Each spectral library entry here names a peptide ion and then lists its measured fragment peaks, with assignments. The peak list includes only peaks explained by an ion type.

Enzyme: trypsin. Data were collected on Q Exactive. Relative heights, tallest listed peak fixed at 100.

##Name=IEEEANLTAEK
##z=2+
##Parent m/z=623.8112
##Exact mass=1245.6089
102.055   28 (imm(E)) | 129.102   14 (y1-H2O) | 130.086   14 (y1-NH3) | 147.113   19 (y1) | 183.076   4 (internal-EA-H2O)
186.087   14 (internal-AN) | 200.139   3 (internal-NL-CO) | 201.086   8 (internal-EA) | 215.138   100 (a2) | 228.134   4 (internal-NL)
231.097   8 (internal-EE-CO) | 241.081   21 (internal-EE-H2O) | 243.133   49 (b2) | 258.144   10 (y2-H2O) | 259.091   13 (internal-EE)
276.154   11 (y2) | 297.119   8 (internal-EAN-H2O) | 299.168   4 (internal-ANL) | 302.133   3 (internal-TAE) | 312.119   6 (internal-EEA-H2O)
315.129   7 (internal-EAN) | 329.178   2 (y3-H2O) | 330.129   2 (internal-EEA) | 347.192   28 (y3) | 370.123   5 (internal-EEE-H2O)
372.177   6 (b3) | 388.133   2 (internal-EEE) | 428.211   2 (internal-EANL) | 448.239   56 (y4) | 561.321   10 (y5)
675.368   16 (y6) | 746.397   32 (y7) | 858.409   4 (y8-NH3) | 875.436   22 (y8) | 986.464   7 (y9-H2O)
1004.484   45 (y9) | 1133.516   7 (y10)
Reliability: confident, 99%

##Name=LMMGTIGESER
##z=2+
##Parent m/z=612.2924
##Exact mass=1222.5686
102.055   5 (imm(E)) | 104.053   25 (imm(M)) | 158.091   7 (y1-NH3) | 175.118   45 (y1) | 187.144   8 (internal-TI-CO)
189.069   4 (internal-MG) | 197.128   7 (internal-TI-H2O) | 199.071   4 (internal-ES-H2O) | 215.137   3 (internal-TI) | 217.081   5 (internal-ES)
217.136   76 (a2) | 245.131   22 (b2) | 272.105   10 (internal-MGT-H2O) | 290.115   4 (internal-MGT) | 374.169   6 (y3-NH3)
391.193   15 (y3) | 577.258   35 (y5) | 690.341   28 (y6) | 791.384   13 (y7) | 848.409   72 (y8)
979.451   100 (y9)
Reliability: confident, 99%

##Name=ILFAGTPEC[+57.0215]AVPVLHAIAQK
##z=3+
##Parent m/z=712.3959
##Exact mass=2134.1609
147.113   3 (y1) | 159.077   2 (internal-GT) | 169.134   1 (internal-VP-CO) | 191.118   4 (internal-FA-CO) | 197.129   2 (internal-VP)
199.108   3 (internal-TP) | 199.181   24 (a2) | 209.103   1 (internal-HA) | 219.113   5 (internal-FA) | 227.103   6 (internal-PE)
227.176   18 (b2) | 232.075   2 (internal-C[+57.0215]A) | 233.165   2 (internal-LF-CO) | 257.161   1 (y2-H2O) | 258.146   1 (y2-NH3)
261.160   3 (internal-LF) | 276.135   3 (internal-FAG) | 322.188   3 (internal-LHA) | 331.144   3 (internal-C[+57.0215]AV) | 346.209   4 (y3)
361.119   1 (internal-EC[+57.0215]A) | 374.244   4 (b3) | 377.183   1 (internal-FAGT) | 387.134   9 (internal-PEC[+57.0215]) | 447.272   2 (internal-PVLH)
458.171   15 (internal-PEC[+57.0215]A) | 459.293   3 (y4) | 518.310   10 (internal-PVLHA) | 530.330   7 (y5) | 557.240   12 (internal-PEC[+57.0215]AV)
585.343   2 (b6-H2O) | 631.393   11 (internal-PVLHAI) | 653.869   2 (y12 2+) | 667.389   8 (y6) | 718.389   3 (y13 2+)
780.474   6 (y7) | 879.541   1 (y8) | 976.595   100 (y9) | 1075.663   9 (y10) | 1146.703   5 (y11)
1306.731   8 (y12) | 1435.776   4 (y13) | 1532.825   30 (y14)
Reliability: confident, 99%

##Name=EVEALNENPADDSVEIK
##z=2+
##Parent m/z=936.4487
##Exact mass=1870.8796
129.102   8 (y1-H2O) | 130.087   4 (y1-NH3) | 147.113   9 (y1) | 173.093   2 (internal-EA-CO) | 185.129   1 (internal-AL)
201.087   20 (internal-EA) | 201.124   21 (a2) | 211.108   16 (b2-H2O) | 226.083   2 (internal-NE-H2O) | 228.135   3 (internal-LN)
229.119   14 (b2) | 243.134   2 (internal-EI) | 244.094   5 (internal-NE) | 260.197   9 (y2) | 284.124   7 (internal-PAD)
296.162   2 (internal-EAL-H2O) | 300.156   4 (internal-VEA) | 314.172   3 (internal-EAL) | 316.152   2 (internal-SVE) | 340.150   25 (b3-H2O)
357.178   3 (internal-LNE) | 358.137   3 (internal-NEN) | 358.160   17 (b3) | 371.230   8 (y3-H2O) | 389.240   8 (y3)
399.152   13 (internal-PADD) | 411.188   19 (b4-H2O) | 413.240   2 (internal-VEAL) | 428.216   2 (internal-EALN) | 429.198   12 (b4)
431.177   1 (internal-DSVE) | 486.186   4 (internal-PADDS) | 488.309   4 (y4) | 514.288   2 (a5) | 524.275   1 (b5-H2O)
542.283   4 (b5) | 575.340   21 (y5) | 585.250   2 (internal-PADDSV) | 639.302   4 (b6-NH3) | 690.368   17 (y6)
767.358   2 (b7-H2O) | 787.387   2 (y7-H2O) | 805.398   11 (y7) | 876.436   6 (y8) | 955.473   6 (y9-H2O)
973.484   100 (y9) | 1070.504   7 (y10-NH3) | 1087.531   39 (y10) | 1198.559   7 (y11-H2O) | 1216.570   18 (y11)
1313.580   6 (y12-NH3) | 1330.615   38 (y12) | 1443.687   7 (y13) | 1444.702   8 (y13 iso1) | 1514.746   4 (y14)
Reliability: confident, 99%